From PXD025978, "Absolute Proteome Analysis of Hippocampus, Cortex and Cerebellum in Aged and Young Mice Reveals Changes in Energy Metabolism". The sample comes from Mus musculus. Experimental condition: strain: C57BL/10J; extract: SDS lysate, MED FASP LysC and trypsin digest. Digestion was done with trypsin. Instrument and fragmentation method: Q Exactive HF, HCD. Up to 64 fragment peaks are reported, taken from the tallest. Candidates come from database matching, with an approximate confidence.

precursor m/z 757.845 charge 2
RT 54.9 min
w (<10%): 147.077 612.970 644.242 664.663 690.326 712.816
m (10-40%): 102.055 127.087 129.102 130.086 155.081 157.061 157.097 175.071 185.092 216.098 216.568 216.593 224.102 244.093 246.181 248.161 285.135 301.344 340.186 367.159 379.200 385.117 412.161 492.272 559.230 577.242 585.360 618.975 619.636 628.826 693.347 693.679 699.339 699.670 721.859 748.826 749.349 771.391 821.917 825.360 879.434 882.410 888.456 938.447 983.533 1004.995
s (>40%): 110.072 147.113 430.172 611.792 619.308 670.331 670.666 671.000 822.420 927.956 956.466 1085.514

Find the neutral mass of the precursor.
1513.675 Da, i.e. (m/z − 1.00728) × 2.

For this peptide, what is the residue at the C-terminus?
Lysine (K)

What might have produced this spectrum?
  EYHFISTEEMTK, probability 99%

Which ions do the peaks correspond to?
y1 147.113 | y2 248.161 | y3 379.200 | y7 825.360 | y8 938.447 | y9 1085.514 | y10++ 611.792 | b3 430.172 | b4 577.242 | b5 690.326 | y1-H2O 129.102 | y1-NH3 130.086 | b3-H2O 412.161 | b4-H2O 559.230 | a1 102.055 | immonium H 110.072

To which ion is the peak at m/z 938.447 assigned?
m/z 938.447 is y8: the last 8 residues (ISTEEMTK), charge 1+.

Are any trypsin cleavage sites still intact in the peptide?
Zero missed sites.

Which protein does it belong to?
55 kDa erythrocyte membrane protein (Mpp1, P70290), residues 330 to 341.